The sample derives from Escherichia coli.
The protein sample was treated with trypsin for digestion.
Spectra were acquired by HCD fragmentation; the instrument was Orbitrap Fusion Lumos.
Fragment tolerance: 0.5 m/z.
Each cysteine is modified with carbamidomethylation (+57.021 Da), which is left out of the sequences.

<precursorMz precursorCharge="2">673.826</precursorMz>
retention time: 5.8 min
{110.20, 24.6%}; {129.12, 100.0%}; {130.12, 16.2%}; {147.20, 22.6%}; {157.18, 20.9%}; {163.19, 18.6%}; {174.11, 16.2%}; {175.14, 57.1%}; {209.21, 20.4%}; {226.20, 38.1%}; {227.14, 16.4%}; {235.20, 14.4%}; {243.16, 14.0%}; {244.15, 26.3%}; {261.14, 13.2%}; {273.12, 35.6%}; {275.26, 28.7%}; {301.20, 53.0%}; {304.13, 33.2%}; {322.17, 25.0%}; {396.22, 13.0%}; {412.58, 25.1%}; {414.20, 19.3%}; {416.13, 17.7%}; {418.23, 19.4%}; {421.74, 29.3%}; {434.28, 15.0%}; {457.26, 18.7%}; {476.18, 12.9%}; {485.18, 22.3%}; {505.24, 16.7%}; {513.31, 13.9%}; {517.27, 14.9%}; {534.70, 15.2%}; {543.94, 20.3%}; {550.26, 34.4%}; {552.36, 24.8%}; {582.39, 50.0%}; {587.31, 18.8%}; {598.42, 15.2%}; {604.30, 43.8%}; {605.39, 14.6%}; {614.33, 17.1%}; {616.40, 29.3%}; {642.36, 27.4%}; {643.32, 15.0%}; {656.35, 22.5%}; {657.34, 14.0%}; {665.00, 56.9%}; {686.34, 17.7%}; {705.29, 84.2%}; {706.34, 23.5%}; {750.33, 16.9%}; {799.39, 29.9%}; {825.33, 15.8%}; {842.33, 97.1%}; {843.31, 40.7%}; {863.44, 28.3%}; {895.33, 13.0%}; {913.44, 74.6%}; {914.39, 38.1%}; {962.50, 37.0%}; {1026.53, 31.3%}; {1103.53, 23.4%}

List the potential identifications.
DKW[Trp->Kynurenin]AHTSVQDR
Probability correct: 90%
Other possibilities: none close

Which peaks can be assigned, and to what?
  110.20 immonium H
  157.18 y1-H2O
  175.14 y1
  226.20 b2-H2O
  244.15 b2
  273.12 y2-NH3
  416.13 b3-H2O
  418.23 y3
  421.74 y7++
  434.28 b3
  457.26 y8++
  505.24 b4
  517.27 y4
  552.36 y9++
  587.31 y5-NH3
  604.30 y5
  605.39 y5 isotope
  614.33 a5
  616.40 y10++
  642.36 b5
  643.32 b5 isotope
  665.00 parent-H2O++
  705.29 y6
  706.34 y6 isotope
  842.33 y7
  843.31 y7 isotope
  913.44 y8
  914.39 y8 isotope
  1103.53 y9

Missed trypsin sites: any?
Yes: after K2 (1 in all).

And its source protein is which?
Aldehyde dehydrogenase B (aldB, P37685), residues 76 to 86.